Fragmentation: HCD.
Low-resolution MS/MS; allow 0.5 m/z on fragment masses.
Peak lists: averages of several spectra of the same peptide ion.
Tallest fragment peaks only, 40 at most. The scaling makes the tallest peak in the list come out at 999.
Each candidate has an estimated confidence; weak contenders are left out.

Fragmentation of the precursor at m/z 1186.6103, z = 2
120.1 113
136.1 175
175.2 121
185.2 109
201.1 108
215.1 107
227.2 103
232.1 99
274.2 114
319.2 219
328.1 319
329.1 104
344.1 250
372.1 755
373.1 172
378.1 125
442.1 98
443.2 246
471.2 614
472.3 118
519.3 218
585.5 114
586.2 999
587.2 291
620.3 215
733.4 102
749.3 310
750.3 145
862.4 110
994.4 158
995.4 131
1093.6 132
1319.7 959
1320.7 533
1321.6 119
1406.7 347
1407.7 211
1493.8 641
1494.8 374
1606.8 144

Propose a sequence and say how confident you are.
QFIVDYISSPEVNFLTSISGR (prob. 0.99)

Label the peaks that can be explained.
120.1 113 Imm-F
136.1 175 Imm-Y
175.2 121 y1
185.2 109 none
201.1 108 none
215.1 107 y2-NH3
227.2 103 none
232.1 99 y2
274.2 114 none
319.2 219 y3
328.1 319 none
329.1 104 none
344.1 250 none
372.1 755 b3-NH3
373.1 172 b3-NH3+i
378.1 125 none
442.1 98 none
443.2 246 none
471.2 614 b4-NH3
472.3 118 b4-NH3+i
519.3 218 y5
585.5 114 none
586.2 999 b5-NH3
587.2 291 b5-NH3+i
620.3 215 y6
733.4 102 y7
749.3 310 b6-NH3
750.3 145 b6-NH3+i
862.4 110 b7-NH3
994.4 158 y9
995.4 131 none
1093.6 132 y10
1319.7 959 y12
1320.7 533 y12+i
1321.6 119 none
1406.7 347 y13
1407.7 211 y13+i
1493.8 641 y14
1494.8 374 y14+i
1606.8 144 y15

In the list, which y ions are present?
y1, y2, y3, y5, y6, y7, y9, y10, y12, y13, y14 and y15.

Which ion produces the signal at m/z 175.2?
The signal at m/z 175.2 corresponds to y1, namely the last residue (R), charge 1+.